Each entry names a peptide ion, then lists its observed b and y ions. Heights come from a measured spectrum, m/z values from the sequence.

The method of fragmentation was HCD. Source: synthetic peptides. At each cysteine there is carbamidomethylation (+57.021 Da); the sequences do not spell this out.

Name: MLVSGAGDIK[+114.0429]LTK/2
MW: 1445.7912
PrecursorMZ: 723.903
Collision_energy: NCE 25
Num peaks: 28
147.113 6 y1
245.132 73 b2
248.160 7 y2
344.200 26 b3
361.245 7 y3
431.232 10 b4
480.280 1 y8++
488.254 3 b5
508.790 5 y9++
552.306 18 y10++
559.291 7 b6
601.841 55 y11++
603.382 8 y4
616.312 1 b7
658.383 8 y12++
716.466 8 y5
731.339 4 b8
831.493 7 y6
844.423 2 b9
888.515 37 y7
959.552 17 y8
1016.573 45 y9
1086.561 4 b10
1103.605 100 y10
1199.645 3 b11
1202.674 42 y11
1300.693 3 b12
1315.758 3 y12

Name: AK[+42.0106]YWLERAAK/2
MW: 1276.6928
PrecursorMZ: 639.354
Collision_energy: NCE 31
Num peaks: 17
147.113 54 y1
218.150 2 y2
242.150 74 b2
405.213 19 b3
437.251 3 y7++
445.288 11 y4
495.264 5 b7++
518.782 15 y8++
530.782 4 b8++
574.331 18 y5
591.293 5 b4
603.835 19 y9++
687.415 30 y6
873.494 58 y7
1036.557 100 y8
1060.557 3 b8
1131.595 13 b9

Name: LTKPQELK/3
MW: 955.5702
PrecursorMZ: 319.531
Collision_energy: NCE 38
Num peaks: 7
147.113 92 y1
215.139 12 b2
260.197 60 y2
307.679 10 y5++
389.239 38 y3
517.298 25 y4
614.351 100 y5

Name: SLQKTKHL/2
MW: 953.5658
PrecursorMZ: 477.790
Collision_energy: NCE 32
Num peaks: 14
132.102 16 y1
201.123 62 b2
269.161 100 y2
329.182 16 b3
377.732 26 y6++
397.256 16 y3
412.243 21 b7++
434.274 16 y7++
457.277 15 b4
498.303 33 y4
558.325 17 b5
626.398 60 y5
686.420 17 b6
754.457 54 y6

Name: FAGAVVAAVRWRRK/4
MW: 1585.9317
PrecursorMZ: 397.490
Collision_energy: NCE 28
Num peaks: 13
147.113 19 y1
219.113 13 b2
381.240 3 y9+++
414.263 25 y10+++
437.942 13 y11+++
456.949 100 y12+++
480.628 65 y13+++
486.304 5 y7++
521.823 26 y8++
571.357 39 y9++
620.891 20 y10++
656.410 5 y11++
684.920 11 y12++

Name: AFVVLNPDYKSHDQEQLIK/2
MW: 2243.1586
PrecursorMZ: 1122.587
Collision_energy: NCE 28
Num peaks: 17
219.113 30 b2
318.181 100 b3
417.250 80 b4
530.334 40 b5
644.377 30 b6
758.441 20 y6
800.902 20 y13++
857.923 30 y14++
873.468 20 y7
914.465 30 y15++
936.450 20 b16++
964.000 20 y16++
992.992 30 b17++
1049.534 30 b18++
1097.559 20 y9
1486.733 20 b13
1600.797 40 y13

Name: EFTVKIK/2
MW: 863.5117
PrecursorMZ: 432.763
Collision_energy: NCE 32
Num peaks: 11
147.113 45 y1
260.197 48 y2
277.118 9 b2
294.708 25 y5++
368.242 11 y6++
378.166 3 b3
388.292 84 y3
487.360 50 y4
588.408 100 y5
718.413 4 b6
735.476 10 y6